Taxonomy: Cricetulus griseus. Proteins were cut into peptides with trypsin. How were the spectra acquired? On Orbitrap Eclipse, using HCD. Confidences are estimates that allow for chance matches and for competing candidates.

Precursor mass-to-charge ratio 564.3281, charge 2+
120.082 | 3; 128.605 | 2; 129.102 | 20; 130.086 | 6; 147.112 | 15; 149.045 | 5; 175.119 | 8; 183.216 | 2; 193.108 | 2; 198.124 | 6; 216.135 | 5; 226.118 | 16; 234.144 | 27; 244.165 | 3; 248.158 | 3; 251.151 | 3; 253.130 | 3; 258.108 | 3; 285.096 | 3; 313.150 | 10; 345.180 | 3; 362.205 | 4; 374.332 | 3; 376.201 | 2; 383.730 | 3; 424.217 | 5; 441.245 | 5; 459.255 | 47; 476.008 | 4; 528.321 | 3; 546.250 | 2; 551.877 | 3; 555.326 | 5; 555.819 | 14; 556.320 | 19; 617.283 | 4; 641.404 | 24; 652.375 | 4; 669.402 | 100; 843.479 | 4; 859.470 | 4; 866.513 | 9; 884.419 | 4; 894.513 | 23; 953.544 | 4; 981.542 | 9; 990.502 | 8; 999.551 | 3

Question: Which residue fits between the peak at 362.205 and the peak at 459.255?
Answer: The difference is 97.050, which corresponds to proline (P), residue mass 97.053.

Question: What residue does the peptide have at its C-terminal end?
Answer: That is lysine (K).

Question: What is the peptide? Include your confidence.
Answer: RQSALLPQSK
Posterior probability: 0.99
Could also be: none

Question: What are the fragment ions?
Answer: b6 (669.40) | y4 (459.26) | y2 (234.14) | a6 (641.40) | b8 (894.51) | y1-H2O (129.10) | b5 (556.32) | internal PQ (226.12) | y1 (147.11) | precursor-NH3²⁺ (555.82) | internal PQS (313.15) | b9 (981.54) | a8 (866.51) | y1-NH3 (130.09) | internal PQ-CO (198.12) | y2-H2O (216.14) | y4-H2O (441.25) | precursor-H2O²⁺ (555.33) | b6-NH3 (652.38) | y3 (362.21) | y9-H2O (953.54) | y3-NH3 (345.18) | b7²⁺ (383.73) | a5 (528.32)